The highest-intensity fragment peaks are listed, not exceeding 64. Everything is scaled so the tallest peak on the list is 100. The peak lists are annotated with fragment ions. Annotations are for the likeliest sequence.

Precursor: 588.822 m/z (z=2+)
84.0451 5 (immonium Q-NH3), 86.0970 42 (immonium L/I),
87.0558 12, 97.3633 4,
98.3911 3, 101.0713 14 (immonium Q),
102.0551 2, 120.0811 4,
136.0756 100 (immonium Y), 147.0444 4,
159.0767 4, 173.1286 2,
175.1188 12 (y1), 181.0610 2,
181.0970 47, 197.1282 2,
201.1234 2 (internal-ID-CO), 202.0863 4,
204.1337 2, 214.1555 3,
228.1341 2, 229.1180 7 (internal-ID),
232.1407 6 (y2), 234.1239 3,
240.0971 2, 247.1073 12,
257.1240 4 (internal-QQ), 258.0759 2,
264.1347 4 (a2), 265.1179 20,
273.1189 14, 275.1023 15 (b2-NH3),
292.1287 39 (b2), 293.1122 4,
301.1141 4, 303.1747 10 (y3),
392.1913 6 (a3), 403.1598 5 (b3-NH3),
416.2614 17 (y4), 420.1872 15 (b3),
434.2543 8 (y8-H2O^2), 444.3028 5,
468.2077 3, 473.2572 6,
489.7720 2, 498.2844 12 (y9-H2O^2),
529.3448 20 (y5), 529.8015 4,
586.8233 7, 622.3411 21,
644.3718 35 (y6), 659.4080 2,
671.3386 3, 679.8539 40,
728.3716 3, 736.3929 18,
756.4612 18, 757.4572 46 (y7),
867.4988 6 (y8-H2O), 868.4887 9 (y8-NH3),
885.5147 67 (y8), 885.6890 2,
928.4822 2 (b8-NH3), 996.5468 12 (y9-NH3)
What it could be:
  YQQIDILAGR (0.99)
Modified residues: none
Molecular formula: C52H85N15O16
Calculated monoisotopic mass: 1175.6299 Da
Intensity explained: 64%
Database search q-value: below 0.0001
Species: Paracoccus denitrificans
Neutral mass: 1175.629 Da

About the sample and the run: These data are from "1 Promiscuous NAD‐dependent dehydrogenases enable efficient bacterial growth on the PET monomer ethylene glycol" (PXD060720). Taxonomy: Paracoccus denitrificans SD1. The study asks which enzymes let Paracoccus denitrificans grow on the PET monomer ethylene glycol. Label-free whole-cell proteomics compared cells grown on ethylene glycol with cells grown on glyoxylate, and also profiled laboratory-evolved strains grown on ethylene glycol. Conditions of this sample: material: cells. Proteins were cut into peptides with trypsin. Instrument used: Orbitrap Exploris 480. Fragmentation used: HCD.